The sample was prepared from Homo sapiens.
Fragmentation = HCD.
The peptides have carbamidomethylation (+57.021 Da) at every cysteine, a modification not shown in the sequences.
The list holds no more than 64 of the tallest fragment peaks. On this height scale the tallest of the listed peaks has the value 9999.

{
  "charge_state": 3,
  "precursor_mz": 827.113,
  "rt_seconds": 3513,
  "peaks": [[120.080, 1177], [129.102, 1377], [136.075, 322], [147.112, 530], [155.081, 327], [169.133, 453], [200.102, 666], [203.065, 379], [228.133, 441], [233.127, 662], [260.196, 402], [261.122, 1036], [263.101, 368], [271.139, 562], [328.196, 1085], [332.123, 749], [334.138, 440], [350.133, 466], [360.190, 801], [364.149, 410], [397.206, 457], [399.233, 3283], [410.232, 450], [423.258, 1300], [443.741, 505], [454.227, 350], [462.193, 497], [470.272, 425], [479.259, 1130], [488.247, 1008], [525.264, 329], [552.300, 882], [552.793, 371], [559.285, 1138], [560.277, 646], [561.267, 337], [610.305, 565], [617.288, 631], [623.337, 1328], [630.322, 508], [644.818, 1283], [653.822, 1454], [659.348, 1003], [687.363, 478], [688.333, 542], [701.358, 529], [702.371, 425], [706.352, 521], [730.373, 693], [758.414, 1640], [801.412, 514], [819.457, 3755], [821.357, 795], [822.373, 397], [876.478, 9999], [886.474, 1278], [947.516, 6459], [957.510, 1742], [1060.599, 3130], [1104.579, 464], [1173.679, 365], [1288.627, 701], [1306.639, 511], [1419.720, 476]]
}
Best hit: KAGAAPYVQAFDSLLAGPVAEYLK, probability 99%
Mods: none
Monoisotopic mass: 2478.3159 Da
Explained intensity: 89%
Neutral mass: 2478.317 Da
Fragment assignments:
120.080,b3-H2O²⁺
129.102,y1-H2O
136.075,imm Y
147.112,y1
155.081,int. GP
200.102,int. QA
203.065,int. DS
228.133,int. VQ
233.127,int. PY-CO
260.196,y2
261.122,int. PY
263.101,int. FD
271.139,int. AGAA
328.196,b4
332.123,int. FDS-H2O
334.138,int. AFD
350.133,int. FDS
360.190,int. PYV
364.149,int. AEY
397.206,int. PVAE
399.233,b5
410.232,y7²⁺
423.258,y3
443.741,b9²⁺
462.193,int. QAFD
479.259,b10²⁺
488.247,int. PYVQ
552.300,y4
552.793,b11²⁺
559.285,int. PYVQA
610.305,b12²⁺
623.337,y5
644.818,b13-H2O²⁺
653.822,b13²⁺
659.348,b7
701.358,b14-H2O²⁺
706.352,int. PYVQAF
758.414,b8
819.457,y7
876.478,y8
886.474,b9
947.516,y9
957.510,b10
1060.599,y10
1104.579,b11
1173.679,y11
1288.627,b13-H2O
1306.639,b13
1419.720,b14